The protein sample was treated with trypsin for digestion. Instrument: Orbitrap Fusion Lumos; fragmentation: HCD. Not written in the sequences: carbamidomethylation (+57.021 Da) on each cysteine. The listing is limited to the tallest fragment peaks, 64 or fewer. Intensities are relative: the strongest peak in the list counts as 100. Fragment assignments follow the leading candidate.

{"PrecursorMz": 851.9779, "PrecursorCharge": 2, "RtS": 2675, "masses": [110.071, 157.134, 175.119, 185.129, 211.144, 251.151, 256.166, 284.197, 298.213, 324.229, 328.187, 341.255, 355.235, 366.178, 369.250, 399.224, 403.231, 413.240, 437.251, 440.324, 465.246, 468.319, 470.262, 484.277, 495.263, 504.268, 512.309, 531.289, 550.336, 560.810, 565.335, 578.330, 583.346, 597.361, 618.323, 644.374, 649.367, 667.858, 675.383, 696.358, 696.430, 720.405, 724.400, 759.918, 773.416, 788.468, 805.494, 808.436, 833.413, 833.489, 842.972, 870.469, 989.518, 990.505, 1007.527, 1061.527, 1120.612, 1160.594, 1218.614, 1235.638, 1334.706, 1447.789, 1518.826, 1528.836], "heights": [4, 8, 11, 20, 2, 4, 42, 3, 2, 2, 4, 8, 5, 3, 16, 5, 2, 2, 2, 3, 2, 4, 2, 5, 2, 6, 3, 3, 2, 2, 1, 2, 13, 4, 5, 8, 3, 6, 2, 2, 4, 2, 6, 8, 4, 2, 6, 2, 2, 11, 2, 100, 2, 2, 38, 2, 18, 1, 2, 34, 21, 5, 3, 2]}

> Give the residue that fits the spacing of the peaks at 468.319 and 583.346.
Gap of 115.027 observed, consistent with residue mass 115.027 for aspartate (D).

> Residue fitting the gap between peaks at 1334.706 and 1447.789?
Gap: 113.083 | Match: leucine or isoleucine (L/I) | Residue mass: 113.084

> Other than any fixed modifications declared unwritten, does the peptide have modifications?
Negative.

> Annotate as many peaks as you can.
imm. H 110.071, a2 157.134, y1 175.119, b2 185.129, internal-LH 251.151, b3 256.166, internal-ALV 284.197, internal-LAL 298.213, internal-LVD 328.187, a4 341.255, internal-LQL 355.235, internal-DLH 366.178, b4 369.250, internal-ALVD 399.224, y3 403.231, a5 440.324, internal-VDLH 465.246, b5 468.319, internal-LQLD 470.262, internal-ELQL 484.277, y8-H2O²⁺ 495.263, y8²⁺ 504.268, y4 531.289, y9²⁺ 560.810, b6-H2O 565.335, b6 583.346, y10²⁺ 618.323, y5 644.374, y11²⁺ 667.858, internal-PELQLD 696.358, b7 696.430, y12²⁺ 724.400, y13²⁺ 759.918, y6 773.416, a8 805.494, b8 833.489, precursor-H2O²⁺ 842.972, y7 870.469, y8-H2O 989.518, y8-NH3 990.505, y8 1007.527, y9 1120.612, y10-NH3 1218.614, y10 1235.638, y11 1334.706, y12 1447.789, y13 1518.826, b14 1528.836

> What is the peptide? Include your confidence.
ALALVDLHPELQLDR
Est. probability: 0.99

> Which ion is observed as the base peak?
The peak at m/z 870.469 is the ion y7, which here means the last 7 residues (PELQLDR), charge 1+.

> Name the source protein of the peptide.
Phosphohydrolase (CTM58_04920, A0A2M8TU79), residues 32 to 46 (other genes whose proteins hold it: 11).

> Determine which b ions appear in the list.
b2, b3, b4, b5, b6, b7, b8 and b14.

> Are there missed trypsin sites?
None were missed.